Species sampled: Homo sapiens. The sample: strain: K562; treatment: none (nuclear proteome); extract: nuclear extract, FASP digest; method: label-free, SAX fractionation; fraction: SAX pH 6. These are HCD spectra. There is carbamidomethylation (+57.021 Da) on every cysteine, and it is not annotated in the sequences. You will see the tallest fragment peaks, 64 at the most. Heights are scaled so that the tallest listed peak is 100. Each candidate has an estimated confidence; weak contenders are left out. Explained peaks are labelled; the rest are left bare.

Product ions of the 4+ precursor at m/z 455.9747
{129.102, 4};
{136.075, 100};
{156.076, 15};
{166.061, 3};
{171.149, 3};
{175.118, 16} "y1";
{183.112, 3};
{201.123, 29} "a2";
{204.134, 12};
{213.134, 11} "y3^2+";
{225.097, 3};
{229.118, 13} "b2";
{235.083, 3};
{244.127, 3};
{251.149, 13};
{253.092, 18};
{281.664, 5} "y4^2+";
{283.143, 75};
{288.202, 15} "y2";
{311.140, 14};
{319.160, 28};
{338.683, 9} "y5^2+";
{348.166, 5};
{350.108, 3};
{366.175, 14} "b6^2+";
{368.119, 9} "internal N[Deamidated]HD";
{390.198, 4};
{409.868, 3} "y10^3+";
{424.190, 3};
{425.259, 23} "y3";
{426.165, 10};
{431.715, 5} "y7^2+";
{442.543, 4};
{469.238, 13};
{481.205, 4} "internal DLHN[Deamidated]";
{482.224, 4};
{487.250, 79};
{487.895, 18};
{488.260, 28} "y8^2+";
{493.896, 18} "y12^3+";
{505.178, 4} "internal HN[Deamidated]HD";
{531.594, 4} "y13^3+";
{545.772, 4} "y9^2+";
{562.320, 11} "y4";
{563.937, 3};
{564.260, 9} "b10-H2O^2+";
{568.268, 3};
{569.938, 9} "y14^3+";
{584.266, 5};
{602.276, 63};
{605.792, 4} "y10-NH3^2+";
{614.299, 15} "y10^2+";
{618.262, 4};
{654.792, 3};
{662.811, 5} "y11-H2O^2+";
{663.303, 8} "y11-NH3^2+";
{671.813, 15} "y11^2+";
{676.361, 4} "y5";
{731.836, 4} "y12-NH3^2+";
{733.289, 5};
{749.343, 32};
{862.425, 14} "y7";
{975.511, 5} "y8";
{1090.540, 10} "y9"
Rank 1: IDLHN[Deamidated]HDLGENHHLR [secure, 99%]
Monoisotopic mass: 1819.8714 Da
Precursor error: -0.9 ppm
Share of listed intensity explained: 37%
Cleavages seen: 13 of 14
Observed mass: 1819.870 Da
Order taken from the database: G9-E10